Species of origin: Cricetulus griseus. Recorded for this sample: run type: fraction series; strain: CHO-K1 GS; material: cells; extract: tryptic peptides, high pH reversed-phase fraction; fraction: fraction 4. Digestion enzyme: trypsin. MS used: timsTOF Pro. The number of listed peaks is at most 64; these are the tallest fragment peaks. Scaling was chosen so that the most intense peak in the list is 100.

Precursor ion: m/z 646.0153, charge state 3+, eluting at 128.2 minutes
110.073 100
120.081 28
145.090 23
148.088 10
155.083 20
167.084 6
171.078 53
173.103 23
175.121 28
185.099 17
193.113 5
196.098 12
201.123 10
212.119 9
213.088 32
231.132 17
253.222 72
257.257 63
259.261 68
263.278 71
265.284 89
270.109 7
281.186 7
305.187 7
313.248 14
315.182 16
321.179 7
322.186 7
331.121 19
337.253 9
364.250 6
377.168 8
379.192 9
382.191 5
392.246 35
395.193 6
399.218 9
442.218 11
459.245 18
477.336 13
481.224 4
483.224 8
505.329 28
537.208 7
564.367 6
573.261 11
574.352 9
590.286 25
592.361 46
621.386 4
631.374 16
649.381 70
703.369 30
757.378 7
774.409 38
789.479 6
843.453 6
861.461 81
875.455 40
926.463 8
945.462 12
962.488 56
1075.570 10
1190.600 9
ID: [TMTpro]-SLSGPDLSTALMHFR
Confidence in the match: 99%
Other candidates: none
Mods: a TMTpro tag on the N-terminus | Molecular formula: C79[13C]7H139N21[15N]2O25S | Theoretical neutral mass: 1935.0209 Da | Precursor mass error: +1.7 ppm | Share of listed intensity explained: 55% | Cleavages seen: 14 of 14 | Precursor neutral mass: 1935.024 Da | Termini: one end was not made by the enzyme | Order not shown by the fragments: none
Matched peaks: 175.12: y1, 322.19: y2, 459.25: y3, 590.29: y4, 703.37: y5, 774.41: y6, 875.46: y7, 962.49: y8, 1075.57: y9, 1190.60: y10, 392.25: b1, 505.33: b2, 592.36: b3, 649.38: b4, 861.46: b6, 442.22: y3-NH3, 573.26: y4-NH3, 757.38: y6-NH3, 379.19: y6-NH3²⁺, 945.46: y8-NH3, 574.35: b3-H2O, 631.37: b4-H2O, 843.45: b6-H2O, 364.25: a1, 477.34: a2, 564.37: a3, 621.39: a4, 155.08: int GP, 201.12: int LS, 213.09: int PD, 270.11: int GPD, 382.19: int LMH, 110.07: Imm-H, 120.08: Imm-F